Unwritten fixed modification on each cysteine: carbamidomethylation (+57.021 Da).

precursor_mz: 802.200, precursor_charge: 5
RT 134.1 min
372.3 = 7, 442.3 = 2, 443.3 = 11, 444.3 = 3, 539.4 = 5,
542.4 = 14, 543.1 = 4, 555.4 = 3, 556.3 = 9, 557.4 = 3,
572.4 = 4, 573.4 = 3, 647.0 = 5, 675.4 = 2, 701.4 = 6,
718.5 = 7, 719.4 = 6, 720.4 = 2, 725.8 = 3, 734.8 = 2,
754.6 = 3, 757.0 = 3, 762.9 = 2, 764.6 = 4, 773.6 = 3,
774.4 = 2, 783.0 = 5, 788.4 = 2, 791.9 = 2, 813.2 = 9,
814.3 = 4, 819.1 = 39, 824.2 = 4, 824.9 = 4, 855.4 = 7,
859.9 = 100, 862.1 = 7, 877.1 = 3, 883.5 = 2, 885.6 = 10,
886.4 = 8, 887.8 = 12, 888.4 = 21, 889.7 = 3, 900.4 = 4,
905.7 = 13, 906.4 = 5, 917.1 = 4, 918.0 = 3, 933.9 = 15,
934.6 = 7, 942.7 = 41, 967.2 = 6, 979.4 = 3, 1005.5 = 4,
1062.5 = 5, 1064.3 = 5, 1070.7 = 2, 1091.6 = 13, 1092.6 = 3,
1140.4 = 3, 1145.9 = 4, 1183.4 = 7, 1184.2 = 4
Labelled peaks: 372.3 -> b3, 443.3 -> b4, 444.3 -> b4 13C, 556.3 -> b5, 557.4 -> b5 13C, 572.4 -> y4, 788.4 -> b7-H2O, 885.6 -> y15(2+), 905.7 -> y23(3+), 933.9 -> y16(2+) or y24-NH3(3+)
Call: (pyro)-QLFALYSGNDVTDISDDRFPKPPEIANGYVEHLFR
ID confidence: high
Explained intensity: 15% | Bond coverage: 6 of 34 | Protein: Haptoglobin-related protein (HPR, P00739) | Taxon: Homo sapiens | Precursor neutral mass: 4005.964 Da | Stretches of unproven order: Q1-F3, Y6-T12, D13-P20, K21-E31, H32-R35

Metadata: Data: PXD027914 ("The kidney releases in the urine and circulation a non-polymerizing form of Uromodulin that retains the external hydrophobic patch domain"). The origin of the sample is Homo sapiens. Recorded for this sample: method: Orbitrap Fusion Lumos, trypsin digest, CID. The protease used was trypsin. MS/MS fragmentation: CID. Low-resolution MS/MS; allow 0.5 m/z on fragment masses.